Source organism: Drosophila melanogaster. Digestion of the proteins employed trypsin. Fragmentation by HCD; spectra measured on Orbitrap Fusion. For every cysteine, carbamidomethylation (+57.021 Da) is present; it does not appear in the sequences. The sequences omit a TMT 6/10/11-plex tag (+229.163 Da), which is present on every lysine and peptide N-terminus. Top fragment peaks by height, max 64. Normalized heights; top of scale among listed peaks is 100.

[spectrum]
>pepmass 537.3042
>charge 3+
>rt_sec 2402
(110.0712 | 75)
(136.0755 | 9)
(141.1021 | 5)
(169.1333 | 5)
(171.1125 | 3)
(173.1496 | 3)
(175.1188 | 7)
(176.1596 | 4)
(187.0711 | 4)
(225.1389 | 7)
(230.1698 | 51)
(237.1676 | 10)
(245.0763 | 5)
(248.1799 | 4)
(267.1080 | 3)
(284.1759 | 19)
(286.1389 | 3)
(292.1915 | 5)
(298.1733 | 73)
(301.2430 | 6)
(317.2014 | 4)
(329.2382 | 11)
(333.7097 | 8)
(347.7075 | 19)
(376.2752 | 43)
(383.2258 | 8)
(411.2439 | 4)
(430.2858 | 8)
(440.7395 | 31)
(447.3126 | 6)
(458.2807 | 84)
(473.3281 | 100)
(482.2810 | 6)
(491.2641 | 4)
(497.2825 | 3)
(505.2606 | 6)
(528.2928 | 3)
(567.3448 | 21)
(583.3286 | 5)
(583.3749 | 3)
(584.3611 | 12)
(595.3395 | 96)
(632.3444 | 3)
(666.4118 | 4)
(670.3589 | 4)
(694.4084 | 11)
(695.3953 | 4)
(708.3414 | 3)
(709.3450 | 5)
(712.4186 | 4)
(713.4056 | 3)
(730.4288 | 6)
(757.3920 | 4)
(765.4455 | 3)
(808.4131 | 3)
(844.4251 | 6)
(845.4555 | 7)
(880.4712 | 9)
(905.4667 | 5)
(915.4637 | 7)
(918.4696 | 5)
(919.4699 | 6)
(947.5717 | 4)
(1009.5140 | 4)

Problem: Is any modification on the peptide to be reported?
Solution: No modifications to list.

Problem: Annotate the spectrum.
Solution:
immonium H: 110.0712
internal VA: 171.1125
internal AD: 187.0711
whole tag: 230.1698
y2++: 237.1676
internal DE: 245.0763
internal EH: 267.1080
internal VAD: 286.1389
b3++: 298.1733
a1+: 301.2430
b1+: 329.2382
b4++: 347.7075
y1+: 376.2752
b5++: 383.2258
a2+: 430.2858
b6++: 440.7395
b2+: 458.2807
y2+: 473.3281
b7++: 505.2606
a3+: 567.3448
y3-H2O+: 583.3749
y3-NH3+: 584.3611
b3+: 595.3395
a4+: 666.4118
b4+: 694.4084
y4-H2O+: 712.4186
y4-NH3+: 713.4056
y4+: 730.4288
b5+: 765.4455
y5+: 845.4555
b6+: 880.4712
b7+: 1009.5140

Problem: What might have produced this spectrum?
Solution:
* VEHVADEQPK | 0.99

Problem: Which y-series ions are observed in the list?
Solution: y1, y2, y4 and y5.